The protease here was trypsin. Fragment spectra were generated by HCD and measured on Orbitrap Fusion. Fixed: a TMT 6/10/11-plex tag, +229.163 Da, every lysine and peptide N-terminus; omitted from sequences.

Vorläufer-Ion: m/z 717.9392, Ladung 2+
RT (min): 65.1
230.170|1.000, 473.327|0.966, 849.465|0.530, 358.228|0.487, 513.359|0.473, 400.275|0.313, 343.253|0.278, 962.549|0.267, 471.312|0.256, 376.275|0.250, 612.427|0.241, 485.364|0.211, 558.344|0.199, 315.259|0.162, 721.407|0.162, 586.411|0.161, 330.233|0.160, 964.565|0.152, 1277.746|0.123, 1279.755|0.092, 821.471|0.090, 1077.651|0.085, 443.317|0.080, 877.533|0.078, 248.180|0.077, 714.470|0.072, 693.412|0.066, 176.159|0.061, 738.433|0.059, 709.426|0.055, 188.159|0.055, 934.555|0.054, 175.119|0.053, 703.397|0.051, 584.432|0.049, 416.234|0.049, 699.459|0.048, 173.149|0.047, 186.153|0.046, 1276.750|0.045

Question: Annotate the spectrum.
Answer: 230.170 is intact tag; 330.233 is a1; 358.228 is b1; 376.275 is y1; 443.317 is a2; 471.312 is b2; 473.327 is y2; 558.344 is b3; 586.411 is y3; 693.412 is a4; 703.397 is b4-H2O; 709.426 is precursor-NH3 2+; 714.470 is y4; 721.407 is b4; 821.471 is a5; 849.465 is b5; 877.533 is y5; 934.555 is a6; 962.549 is b6; 964.565 is y6; 1077.651 is y7

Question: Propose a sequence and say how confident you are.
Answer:
1. QISYQLPK: 0.99

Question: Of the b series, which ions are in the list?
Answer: b1, b2, b3, b4, b5 and b6.

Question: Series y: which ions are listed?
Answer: y1, y2, y3, y4, y5, y6 and y7.